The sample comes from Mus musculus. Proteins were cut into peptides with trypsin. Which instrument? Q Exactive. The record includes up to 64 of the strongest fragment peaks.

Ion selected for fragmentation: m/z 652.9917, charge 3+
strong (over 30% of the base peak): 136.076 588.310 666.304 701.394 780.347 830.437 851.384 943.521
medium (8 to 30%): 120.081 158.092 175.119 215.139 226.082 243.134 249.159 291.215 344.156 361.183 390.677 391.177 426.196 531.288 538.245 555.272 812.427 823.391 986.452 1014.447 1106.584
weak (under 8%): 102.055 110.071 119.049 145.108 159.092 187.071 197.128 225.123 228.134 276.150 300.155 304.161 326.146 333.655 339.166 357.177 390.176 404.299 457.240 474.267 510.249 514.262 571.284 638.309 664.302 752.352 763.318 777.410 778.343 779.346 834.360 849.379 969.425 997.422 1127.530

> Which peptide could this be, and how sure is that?
(itraq4)-MDFQNAYIELGGLGER (0.99)

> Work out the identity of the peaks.
102.055: immonium E | 120.081: immonium F | 136.076: immonium Y | 145.108: whole tag | 158.092: y1-NH3 | 175.119: y1 | 187.071: int. GE | 215.139: int. IE-CO | 225.123: int. IE-H2O | 228.134: int. LGG | 243.134: int. IE | 276.150: b1 | 300.155: int. ELG | 304.161: y2 | 344.156: y3-NH3 | 357.177: int. ELGG | 361.183: y3 | 390.176: int. FQN | 391.177: b2 | 457.240: y4-NH3 | 474.267: y4 | 510.249: a3 | 514.262: y5-NH3 | 531.288: y5 | 538.245: b3 | 571.284: y6-NH3 | 588.310: y6 | 638.309: a4 | 666.304: b4 | 701.394: y7 | 752.352: a5 | 763.318: b5-NH3 | 780.347: b5 | 812.427: y8-H2O | 823.391: a6 | 830.437: y8 | 834.360: b6-NH3 | 851.384: b6 | 943.521: y9 | 986.452: a7 | 997.422: b7-NH3 | 1014.447: b7 | 1106.584: y10 | 1127.530: b8

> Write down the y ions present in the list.
y1, y2, y3, y4, y5, y6, y7, y8, y9 and y10.

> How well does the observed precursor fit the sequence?
The theoretical value, m/z 652.9917, yields a relative error of 0.0 ppm.

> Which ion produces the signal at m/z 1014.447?
Peak m/z 1014.447 -> b7: the first 7 residues (MDFQNAY), charge 1+.

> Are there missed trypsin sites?
It has none.